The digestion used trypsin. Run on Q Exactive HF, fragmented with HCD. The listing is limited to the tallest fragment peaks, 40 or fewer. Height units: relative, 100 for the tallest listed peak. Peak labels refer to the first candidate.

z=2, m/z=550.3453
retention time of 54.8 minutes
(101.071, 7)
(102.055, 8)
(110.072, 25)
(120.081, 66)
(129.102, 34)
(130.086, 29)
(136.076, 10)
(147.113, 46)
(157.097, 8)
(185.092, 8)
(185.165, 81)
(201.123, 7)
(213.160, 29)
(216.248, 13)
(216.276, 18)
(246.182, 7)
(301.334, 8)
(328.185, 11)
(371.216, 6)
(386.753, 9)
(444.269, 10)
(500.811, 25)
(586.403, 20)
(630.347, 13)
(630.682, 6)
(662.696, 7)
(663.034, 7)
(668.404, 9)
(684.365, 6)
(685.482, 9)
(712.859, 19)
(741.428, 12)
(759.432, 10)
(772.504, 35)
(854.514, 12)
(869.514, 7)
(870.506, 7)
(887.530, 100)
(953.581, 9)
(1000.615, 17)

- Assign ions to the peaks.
  147.113 y1 +K | 246.182 y2 +V | 586.403 y5 +ARI | 772.504 y7 +SV | 386.753 y7++ | 887.530 y8 +D | 444.269 y8++ | 1000.615 y9 +L | 500.811 y9++ | 213.160 b2 +VL | 328.185 b3 +D | 741.428 b7 | 371.216 b7++ | 854.514 b8 +I | 953.581 b9 +V | 129.102 y1-H2O | 130.086 y1-NH3 | 869.514 y8-H2O | 870.506 y8-NH3 | 185.165 a2

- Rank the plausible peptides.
  VLDSVARIVK (almost certain, 99%)

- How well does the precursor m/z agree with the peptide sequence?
  Taking 550.3453 as the calculated m/z, the error equals 0.0 ppm.

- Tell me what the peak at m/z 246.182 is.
  m/z 246.182 is y2: the last 2 residues (VK), charge 1+.

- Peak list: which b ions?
  b2, b3, b7, b8 and b9.

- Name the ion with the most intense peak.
  The m/z 887.530 peak is y8, meaning the last 8 residues (DSVARIVK), charge 1+.